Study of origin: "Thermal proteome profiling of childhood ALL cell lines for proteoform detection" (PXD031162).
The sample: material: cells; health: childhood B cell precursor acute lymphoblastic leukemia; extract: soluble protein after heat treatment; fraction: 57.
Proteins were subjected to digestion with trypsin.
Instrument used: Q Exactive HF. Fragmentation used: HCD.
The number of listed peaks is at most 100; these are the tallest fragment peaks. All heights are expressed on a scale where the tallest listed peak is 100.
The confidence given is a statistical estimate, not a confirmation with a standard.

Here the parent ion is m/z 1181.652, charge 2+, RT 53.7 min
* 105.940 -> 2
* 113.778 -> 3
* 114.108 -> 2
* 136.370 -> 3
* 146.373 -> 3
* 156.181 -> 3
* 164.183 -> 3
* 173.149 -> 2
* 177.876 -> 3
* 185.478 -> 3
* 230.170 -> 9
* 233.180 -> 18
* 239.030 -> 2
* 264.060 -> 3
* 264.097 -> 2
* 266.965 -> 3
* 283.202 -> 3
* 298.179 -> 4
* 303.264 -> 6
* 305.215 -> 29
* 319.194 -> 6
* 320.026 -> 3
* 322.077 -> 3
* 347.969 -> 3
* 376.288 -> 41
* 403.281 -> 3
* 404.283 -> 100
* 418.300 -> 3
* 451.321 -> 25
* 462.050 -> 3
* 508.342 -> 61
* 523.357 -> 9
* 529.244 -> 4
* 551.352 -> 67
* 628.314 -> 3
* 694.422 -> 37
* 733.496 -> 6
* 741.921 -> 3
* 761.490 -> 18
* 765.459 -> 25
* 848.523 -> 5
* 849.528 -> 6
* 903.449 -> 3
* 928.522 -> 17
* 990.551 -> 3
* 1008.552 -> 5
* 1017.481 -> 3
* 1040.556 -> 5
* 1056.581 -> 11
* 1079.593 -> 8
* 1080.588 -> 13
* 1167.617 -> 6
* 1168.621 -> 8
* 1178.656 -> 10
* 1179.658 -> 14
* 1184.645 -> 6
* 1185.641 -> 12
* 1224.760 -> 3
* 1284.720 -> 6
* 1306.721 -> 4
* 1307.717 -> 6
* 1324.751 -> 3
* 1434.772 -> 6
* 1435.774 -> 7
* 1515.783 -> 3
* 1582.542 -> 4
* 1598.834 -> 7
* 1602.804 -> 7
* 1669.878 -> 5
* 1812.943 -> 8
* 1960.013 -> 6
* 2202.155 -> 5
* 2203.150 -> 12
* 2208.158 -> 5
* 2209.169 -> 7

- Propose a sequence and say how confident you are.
  [+304.2071]-VFPLSC[+57.0215]AVQQYAWGK[+304.2071] - firm

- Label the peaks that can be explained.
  {"451.32": "y1", "508.34": "y2", "694.42": "y3", "765.46": "y4", "928.52": "y5", "1056.58": "y6", "1184.65": "y7", "404.28": "b1", "551.35": "b2", "761.49": "b4", "848.52": "b5", "1008.55": "b6", "1079.59": "b7", "1178.66": "b8", "1306.72": "b9", "1434.77": "b10", "1167.62": "y7-17", "376.29": "a1", "523.36": "a2", "733.50": "a4", "298.18": "int(PLS)", "529.24": "int(PLSC[+57.0215]A)", "628.31": "int(PLSC[+57.0215]AV)", "305.22": "tag ion", "1168.62": "y7-17 isotope", "1179.66": "b8 isotope", "1307.72": "b9 isotope", "1435.77": "b10 isotope"}